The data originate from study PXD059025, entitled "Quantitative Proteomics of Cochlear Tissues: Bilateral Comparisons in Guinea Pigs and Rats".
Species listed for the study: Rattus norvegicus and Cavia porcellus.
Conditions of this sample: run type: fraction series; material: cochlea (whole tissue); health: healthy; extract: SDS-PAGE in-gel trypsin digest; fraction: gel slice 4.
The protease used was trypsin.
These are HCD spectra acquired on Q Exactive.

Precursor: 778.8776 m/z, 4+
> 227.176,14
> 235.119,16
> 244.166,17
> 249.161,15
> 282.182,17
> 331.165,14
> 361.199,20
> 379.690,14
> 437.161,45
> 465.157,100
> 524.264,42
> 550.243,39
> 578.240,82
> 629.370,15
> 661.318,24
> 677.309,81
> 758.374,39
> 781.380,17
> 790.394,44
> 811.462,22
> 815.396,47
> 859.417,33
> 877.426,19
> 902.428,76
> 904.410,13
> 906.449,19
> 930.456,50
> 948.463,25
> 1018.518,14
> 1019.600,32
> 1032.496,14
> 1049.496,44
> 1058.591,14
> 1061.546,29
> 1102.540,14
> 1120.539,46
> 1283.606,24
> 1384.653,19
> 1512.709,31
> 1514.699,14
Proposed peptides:
1) C(+39.99)SPHLVLSALVSDTHGATYAFSGPHYWR, leaning
Fragment assignments: y_2 = 361.199, y_3 = 524.264, y_4 = 661.318, y_4++ = 331.165, y_5 = 758.374, y_5++ = 379.690, y_6 = 815.396, y_7 = 902.428, y_8 = 1049.496, y_9 = 1120.539, y_10 = 1283.606, y_11 = 1384.653, y_13 = 1512.709, b_4 = 465.157, b_5 = 578.240, b_6 = 677.309, b_7 = 790.394, b_8 = 877.426, b_9 = 948.463, b_10 = 1061.546, b_20++ = 1032.496, b_8-H2O = 859.417, b_9-H2O = 930.456, b_18-H2O++ = 906.449, a_4 = 437.161, a_5 = 550.243, internal PH = 235.119